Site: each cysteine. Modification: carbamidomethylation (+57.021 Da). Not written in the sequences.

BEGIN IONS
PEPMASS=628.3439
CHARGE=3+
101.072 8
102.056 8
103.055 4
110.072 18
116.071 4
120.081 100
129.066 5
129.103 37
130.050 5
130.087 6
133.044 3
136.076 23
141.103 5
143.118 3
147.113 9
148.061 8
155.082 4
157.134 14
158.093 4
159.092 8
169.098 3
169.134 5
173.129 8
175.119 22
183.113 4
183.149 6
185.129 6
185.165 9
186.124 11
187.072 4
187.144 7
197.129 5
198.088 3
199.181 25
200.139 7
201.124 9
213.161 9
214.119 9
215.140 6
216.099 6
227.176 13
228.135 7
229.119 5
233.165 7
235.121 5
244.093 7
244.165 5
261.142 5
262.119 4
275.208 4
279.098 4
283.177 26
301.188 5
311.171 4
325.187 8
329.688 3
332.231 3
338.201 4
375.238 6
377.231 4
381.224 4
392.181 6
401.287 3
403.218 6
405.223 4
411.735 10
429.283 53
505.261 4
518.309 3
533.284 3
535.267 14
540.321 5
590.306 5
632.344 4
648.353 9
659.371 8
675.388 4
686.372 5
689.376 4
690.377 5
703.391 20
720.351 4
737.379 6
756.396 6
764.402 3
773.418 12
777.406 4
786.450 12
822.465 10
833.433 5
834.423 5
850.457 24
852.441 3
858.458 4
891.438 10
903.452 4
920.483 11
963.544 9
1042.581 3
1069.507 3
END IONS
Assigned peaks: Imm-F 120.081 | y4 429.283 | y1-18 129.103 | int(PGK) 283.177 | b8 850.457 | b7 703.391 | Imm-H 110.072 | y7 773.418 | y8 920.483 | a8 822.465 | b9 963.544 | y1 147.113 | y6 659.371 | Imm-E 102.056 | y1-17 130.087 | y7-17 756.396 | y5-18 540.321 | b7-17 686.372 | b8-17 833.433 | y8-17 903.452 | b6 632.344 | b4 405.223 | a4 377.231 | y2 275.208 | a2 143.118 | int(PHLNA) 533.284 | b5 518.309 | y3 332.231
Top candidate: LGPHLNAFLFNTEPGKK
Chance of being right: 0.99
Mods: none; Formula: C88H135N23O23; Calculated monoisotopic mass: 1882.0101 Da; Precursor mass error: -0.1 ppm; Cleavages seen: 12 of 16; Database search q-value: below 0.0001; Protein: FAS1 domain-containing protein (NCU00695, Q7SHV9); Taxon: Neurospora crassa; Neutral mass: 1882.010 Da; Order not fixed by the main ion series: L1-H4, T12-E13

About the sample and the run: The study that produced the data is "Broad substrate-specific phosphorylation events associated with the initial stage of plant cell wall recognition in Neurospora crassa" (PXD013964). The biological source of the sample is Neurospora crassa. Conditions of this sample: strain: FGSC 2489; genotype: wild type; medium: Vogel's salts, pre-grown on 2% sucrose; treatment: D-galacturonic acid + L-rhamnose; dose: 1 mM each; time: 2 minute. Proteolysis was carried out with trypsin. MS/MS acquired on Q Exactive.